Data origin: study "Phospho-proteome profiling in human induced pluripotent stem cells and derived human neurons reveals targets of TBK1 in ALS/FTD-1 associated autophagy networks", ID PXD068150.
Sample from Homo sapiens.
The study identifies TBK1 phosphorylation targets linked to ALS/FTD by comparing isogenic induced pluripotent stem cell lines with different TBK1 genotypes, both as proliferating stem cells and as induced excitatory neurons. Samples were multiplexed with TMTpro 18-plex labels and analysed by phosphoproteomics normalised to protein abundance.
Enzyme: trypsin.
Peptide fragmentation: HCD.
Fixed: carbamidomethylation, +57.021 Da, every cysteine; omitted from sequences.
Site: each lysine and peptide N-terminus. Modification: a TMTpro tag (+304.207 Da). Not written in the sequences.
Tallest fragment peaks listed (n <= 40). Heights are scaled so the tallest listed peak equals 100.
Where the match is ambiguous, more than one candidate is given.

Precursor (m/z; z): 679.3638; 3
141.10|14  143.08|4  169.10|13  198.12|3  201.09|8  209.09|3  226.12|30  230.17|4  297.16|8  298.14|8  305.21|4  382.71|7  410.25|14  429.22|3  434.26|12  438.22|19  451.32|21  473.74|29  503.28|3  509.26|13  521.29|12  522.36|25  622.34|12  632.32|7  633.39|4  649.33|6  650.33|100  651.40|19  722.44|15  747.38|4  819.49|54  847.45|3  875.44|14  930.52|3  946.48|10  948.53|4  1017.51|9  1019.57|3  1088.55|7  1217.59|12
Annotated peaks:
| m/z | ion |
|---|---|
| 451.32 | y1 +K |
| 522.36 | y2 +A |
| 651.40 | y3 +E |
| 722.44 | y4 +A |
| 819.49 | y5 +P |
| 410.25 | y5++ |
| 948.53 | y6 +E |
| 1019.57 | y7 +A |
| 434.26 | b1 +E |
| 521.29 | b2 +S |
| 650.33 | b3 +E |
| 747.38 | b4 +P |
| 875.44 | b5 +Q |
| 946.48 | b6 +A |
| 1017.51 | b7 +A |
| 1088.55 | b8 +A |
| 1217.59 | b9 +E |
| 633.39 | y3-H2O |
| 930.52 | y6-H2O |
| 503.28 | b2-H2O |
| 632.32 | b3-H2O |
| 622.34 | a3 |
| 847.45 | a5 |
| 141.10 | PA-CO internal |
| 143.08 | AA internal |
| 169.10 | PA internal |
| 198.12 | PQ-CO internal |
| 201.09 | AE internal |
| 226.12 | PQ internal |
| 297.16 | PQA internal |
| 298.14 | AEP internal |
| 305.21 | intact tag |
Putative IDs:
1. ESEPQAAAEPAEAK | 99%
Modified residues: only the fixed ones
Molecular formula: C75[13C]14H144N18[15N]4O31
Monoisotopic mass: 2035.0719 Da
Precursor error: -1.1 ppm
Explained intensity: 84%
Backbone bonds with an ion: 13 of 13
Observed mass: 2035.070 Da
Residues the ladder does not order: none